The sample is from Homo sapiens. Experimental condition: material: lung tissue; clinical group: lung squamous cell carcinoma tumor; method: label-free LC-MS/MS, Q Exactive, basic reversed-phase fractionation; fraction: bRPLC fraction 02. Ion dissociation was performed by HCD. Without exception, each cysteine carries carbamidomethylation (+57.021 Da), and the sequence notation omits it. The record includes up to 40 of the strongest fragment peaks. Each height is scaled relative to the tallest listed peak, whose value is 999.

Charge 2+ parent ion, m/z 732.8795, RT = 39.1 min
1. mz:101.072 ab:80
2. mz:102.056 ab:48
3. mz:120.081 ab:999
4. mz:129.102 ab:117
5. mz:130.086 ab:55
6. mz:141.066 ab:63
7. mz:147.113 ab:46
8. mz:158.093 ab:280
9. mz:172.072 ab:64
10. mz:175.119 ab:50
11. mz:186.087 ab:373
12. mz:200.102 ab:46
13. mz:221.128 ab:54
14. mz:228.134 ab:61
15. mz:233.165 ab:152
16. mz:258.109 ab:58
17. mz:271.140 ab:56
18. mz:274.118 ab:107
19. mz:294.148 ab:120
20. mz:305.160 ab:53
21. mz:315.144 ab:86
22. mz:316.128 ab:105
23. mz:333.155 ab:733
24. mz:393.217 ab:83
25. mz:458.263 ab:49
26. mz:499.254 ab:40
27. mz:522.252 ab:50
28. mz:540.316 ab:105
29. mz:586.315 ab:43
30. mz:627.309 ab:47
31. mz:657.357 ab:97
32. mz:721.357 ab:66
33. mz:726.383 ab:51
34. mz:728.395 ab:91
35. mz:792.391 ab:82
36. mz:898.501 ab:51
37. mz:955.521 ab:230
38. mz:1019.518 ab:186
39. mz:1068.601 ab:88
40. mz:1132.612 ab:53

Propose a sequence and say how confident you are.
{"NAFIGGLAAQEVM[Oxidation]K": "99%"}

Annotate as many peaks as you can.
  101.072 immonium Q
  102.056 immonium E
  120.081 immonium F
  129.102 y1-H2O
  130.086 y1-NH3
  147.113 y1
  158.093 a2
  186.087 b2
  200.102 internal AQ
  228.134 internal IGG
  258.109 internal QE
  271.140 internal AAQ
  294.148 y2
  305.160 a3
  315.144 b3-H2O
  316.128 b3-NH3
  333.155 b3
  393.217 y3
  458.263 y4-CH4SO
  586.315 y5-CH4SO
  657.357 y6-CH4SO
  721.357 y6
  728.395 y7-CH4SO
  792.391 y7
  898.501 y9-CH4SO
  955.521 y10-CH4SO
  1019.518 y10
  1068.601 y11-CH4SO
  1132.612 y11

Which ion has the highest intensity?
The peak at m/z 120.081 is immonium F: the immonium ion of phenylalanine.

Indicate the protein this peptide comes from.
Ubiquitin-like modifier-activating enzyme 1 (UBA1, P22314), residues 398 to 411.

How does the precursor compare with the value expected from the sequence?
From the calculated m/z, 732.8794, an error of +0.1 ppm follows.

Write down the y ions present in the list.
y1, y2, y3, y6, y7, y10 and y11.